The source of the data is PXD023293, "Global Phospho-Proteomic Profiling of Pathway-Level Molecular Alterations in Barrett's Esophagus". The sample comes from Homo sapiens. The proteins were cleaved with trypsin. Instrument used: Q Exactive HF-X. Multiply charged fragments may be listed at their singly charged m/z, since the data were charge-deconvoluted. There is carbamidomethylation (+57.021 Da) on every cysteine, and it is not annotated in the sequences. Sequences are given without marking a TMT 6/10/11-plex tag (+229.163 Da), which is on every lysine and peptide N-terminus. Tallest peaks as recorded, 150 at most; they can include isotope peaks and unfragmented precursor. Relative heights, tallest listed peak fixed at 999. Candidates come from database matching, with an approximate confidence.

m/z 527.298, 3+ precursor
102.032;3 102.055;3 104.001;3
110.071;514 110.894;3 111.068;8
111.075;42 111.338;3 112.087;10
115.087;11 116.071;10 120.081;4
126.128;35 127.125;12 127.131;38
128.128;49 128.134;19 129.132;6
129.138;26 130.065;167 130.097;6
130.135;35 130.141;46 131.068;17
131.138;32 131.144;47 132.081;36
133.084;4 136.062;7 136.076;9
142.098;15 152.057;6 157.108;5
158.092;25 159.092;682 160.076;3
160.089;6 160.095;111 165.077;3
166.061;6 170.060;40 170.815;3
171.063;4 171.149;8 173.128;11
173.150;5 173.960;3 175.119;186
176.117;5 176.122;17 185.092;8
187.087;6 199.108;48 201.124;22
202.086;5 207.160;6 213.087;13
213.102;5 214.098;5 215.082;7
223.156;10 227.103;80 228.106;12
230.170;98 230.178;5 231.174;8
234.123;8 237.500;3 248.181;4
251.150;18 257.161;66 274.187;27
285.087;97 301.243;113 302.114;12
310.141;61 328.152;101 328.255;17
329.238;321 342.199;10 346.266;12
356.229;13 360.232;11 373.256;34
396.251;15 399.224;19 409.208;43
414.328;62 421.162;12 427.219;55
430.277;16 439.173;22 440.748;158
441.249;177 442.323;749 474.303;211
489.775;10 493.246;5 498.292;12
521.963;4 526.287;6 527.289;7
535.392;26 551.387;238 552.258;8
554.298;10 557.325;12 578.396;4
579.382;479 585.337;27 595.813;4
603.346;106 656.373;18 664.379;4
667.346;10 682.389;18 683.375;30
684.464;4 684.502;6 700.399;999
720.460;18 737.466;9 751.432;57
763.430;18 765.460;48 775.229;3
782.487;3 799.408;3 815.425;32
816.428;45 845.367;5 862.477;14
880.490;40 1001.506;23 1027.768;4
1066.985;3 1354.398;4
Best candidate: VLHWDPETVVR
Certainty: near certain, 99%
Could also be: none
Molecular formula: C70[13C]4H115N18[15N]O19 | Calculated mass: 1578.8721 Da | Explained intensity: 87% | Cleavages seen: 10 of 10 | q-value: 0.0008 | From protein: Ras-related protein Rab-38 (RAB38, P57729) | Location: 50-60 | Measured neutral mass: 1578.872 Da
Fragment ions: y6 (700.40), b2 (442.32), imm(W) (159.09), imm(H) (110.07), b3 (579.38), b1 (329.24), a3 (551.39), y4 (474.30), y1 (175.12), b5 2+ M+1 (441.25), b5 2+ (440.75), a1 (301.24), imm(W) M+1 (160.10), y5 (603.35), PET internal (328.15), tag ion (230.17), PE internal (227.10), y2-NH3 (257.16), a2 (414.33), PET-H2O internal (310.14), PETV internal (427.22), reporter ion (128.13), PE-CO internal (199.11), b4 (765.46), reporter ion (131.14), reporter ion (130.14), imm(H) M+1 (111.08), b5 (880.49), reporter ion (127.13), reporter ion (126.13), reporter ion (130.14), y3 (373.26), y7 (815.43), reporter ion (131.14), y6-NH3 (683.38), y2 (274.19), y5-H2O (585.34), reporter ion (129.14), y1-NH3 (158.09), y8 (1001.51), HWD internal (439.17), TV internal (201.12), reporter ion (128.13), LH internal (251.15), y6-H2O (682.39), y1 M+1 (176.12), b5-H2O (862.48), DP internal (213.09), y3-NH3 (356.23), reporter ion (127.13), PE internal M+1 (228.11), WD internal (302.11), TV-CO internal (173.13), imm(R-NH3) (112.09), LH-CO internal (223.16), a4 (737.47), LHWD internal (552.26), DP-CO internal (185.09), tag ion M+1 (231.17), reporter ion (129.13), PETVV internal (526.29), y1-H2O (157.11), imm(E) (102.06)